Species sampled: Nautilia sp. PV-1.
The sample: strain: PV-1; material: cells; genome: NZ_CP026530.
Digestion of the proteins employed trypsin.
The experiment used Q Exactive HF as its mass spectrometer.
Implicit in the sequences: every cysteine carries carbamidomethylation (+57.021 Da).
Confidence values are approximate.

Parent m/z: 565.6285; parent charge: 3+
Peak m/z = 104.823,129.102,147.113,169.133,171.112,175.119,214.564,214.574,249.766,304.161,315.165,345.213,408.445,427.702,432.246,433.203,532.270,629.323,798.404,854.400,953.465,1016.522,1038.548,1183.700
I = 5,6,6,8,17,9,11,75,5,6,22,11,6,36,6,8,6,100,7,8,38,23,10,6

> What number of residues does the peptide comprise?
Number of residues: 14.

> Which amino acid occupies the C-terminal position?
It is arginine (R).

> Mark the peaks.
- 175.119: y1 +R
- 304.161: y2 +E
- 433.203: y3 +E
- 532.270: y4 +V
- 629.323: y5 +P
- 315.165: y5++
- 798.404: y13++
- 953.465: b8
- 169.133: a2

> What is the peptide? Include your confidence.
1. VPEREEVNIPVEER (95%)

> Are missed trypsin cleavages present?
1, after R4.

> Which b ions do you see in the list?
b8.